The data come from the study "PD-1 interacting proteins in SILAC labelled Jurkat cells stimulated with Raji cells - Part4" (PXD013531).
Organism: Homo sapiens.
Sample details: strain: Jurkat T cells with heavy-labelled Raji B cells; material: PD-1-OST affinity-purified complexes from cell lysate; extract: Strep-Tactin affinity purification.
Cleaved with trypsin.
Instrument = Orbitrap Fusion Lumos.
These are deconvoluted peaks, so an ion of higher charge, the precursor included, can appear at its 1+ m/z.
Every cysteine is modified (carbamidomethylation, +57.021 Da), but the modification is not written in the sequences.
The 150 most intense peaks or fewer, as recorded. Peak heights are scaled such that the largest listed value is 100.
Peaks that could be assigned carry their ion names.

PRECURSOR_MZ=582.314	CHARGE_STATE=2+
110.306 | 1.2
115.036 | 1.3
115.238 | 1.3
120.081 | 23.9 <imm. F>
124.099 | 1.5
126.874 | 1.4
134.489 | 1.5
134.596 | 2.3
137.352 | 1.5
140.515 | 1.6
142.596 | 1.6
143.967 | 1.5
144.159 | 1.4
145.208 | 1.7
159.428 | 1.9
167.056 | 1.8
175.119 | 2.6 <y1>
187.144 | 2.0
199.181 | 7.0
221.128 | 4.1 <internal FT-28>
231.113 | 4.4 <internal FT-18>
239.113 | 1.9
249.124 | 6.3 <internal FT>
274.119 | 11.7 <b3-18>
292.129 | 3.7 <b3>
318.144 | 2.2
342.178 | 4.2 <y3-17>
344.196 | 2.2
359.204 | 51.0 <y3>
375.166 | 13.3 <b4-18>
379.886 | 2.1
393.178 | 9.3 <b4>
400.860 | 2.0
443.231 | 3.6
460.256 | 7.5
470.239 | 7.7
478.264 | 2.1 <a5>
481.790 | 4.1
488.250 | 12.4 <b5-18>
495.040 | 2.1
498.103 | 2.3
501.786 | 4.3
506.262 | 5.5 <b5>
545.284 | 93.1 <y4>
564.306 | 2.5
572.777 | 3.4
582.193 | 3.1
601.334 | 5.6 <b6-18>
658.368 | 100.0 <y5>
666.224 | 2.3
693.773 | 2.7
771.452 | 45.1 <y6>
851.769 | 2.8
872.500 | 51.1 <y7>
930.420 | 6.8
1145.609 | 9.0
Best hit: GSFTLLWPSR (0.99)
Molecular formula: C55H82N14O14; Monoisotopic mass: 1162.6135 Da; Cleavages seen: 6 of 9; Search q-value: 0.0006; Neutral mass: 1162.613 Da